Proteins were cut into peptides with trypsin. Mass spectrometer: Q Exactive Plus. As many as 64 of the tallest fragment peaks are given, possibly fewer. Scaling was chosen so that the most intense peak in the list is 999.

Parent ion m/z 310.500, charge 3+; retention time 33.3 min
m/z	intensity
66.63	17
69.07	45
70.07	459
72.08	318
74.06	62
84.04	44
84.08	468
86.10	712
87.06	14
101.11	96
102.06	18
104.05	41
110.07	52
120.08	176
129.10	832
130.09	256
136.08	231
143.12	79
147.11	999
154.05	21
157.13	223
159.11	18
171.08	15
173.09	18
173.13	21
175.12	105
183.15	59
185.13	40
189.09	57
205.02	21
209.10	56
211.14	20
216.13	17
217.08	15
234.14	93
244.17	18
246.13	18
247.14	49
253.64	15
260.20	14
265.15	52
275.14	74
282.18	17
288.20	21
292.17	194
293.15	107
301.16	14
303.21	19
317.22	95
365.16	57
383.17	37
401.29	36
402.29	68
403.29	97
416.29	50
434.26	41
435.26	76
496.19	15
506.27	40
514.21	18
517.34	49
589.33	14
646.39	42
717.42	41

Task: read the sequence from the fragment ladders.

The precursor ion (m/z 310.500, charge 3+) has a neutral mass of 928.478 Da.

y-ion series, C-terminus onward, starting at 19.018 (water plus a proton):
y1 147.11: +128.09 = K
y2 260.20: +113.09 = L/I
y3 317.22: +57.02 = G
y4 416.29: +99.07 = V
MH+ minus the last y ion: 513.20 = a gap, left open

b fragments, read from the N-terminus, starting with one proton (1.007):
b2 209.10: +208.09 = a gap consistent with A + H
b4 383.17: +174.07 = perhaps S + S
b5 514.21: +131.04 = M

These singly charged ions give only part of the sequence: [208.09 Da][174.07 Da]MVGLK. I and L are not distinguished.

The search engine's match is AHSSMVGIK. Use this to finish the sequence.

Gap 208.09 -> AH (208.096)
Gap 174.07 -> SS (174.064)
Its calculated mass is 928.480 Da, and the precursor gives 928.478.

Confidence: 99%
What each peak is: y1+ = 147.11; y1++ = 74.06; y2+ = 260.20; y3+ = 317.22; y3++ = 159.11; y4+ = 416.29; b2+ = 209.10; b4+ = 383.17; b5+ = 514.21; y1-H2O+ = 129.10; y1-NH3+ = 130.09; b4-H2O+ = 365.16; b5-H2O+ = 496.19; Imm-V = 72.08; Imm-K-NH3 = 84.08; Imm-L/I = 86.10; Imm-K = 101.11; Imm-M = 104.05; Imm-H = 110.07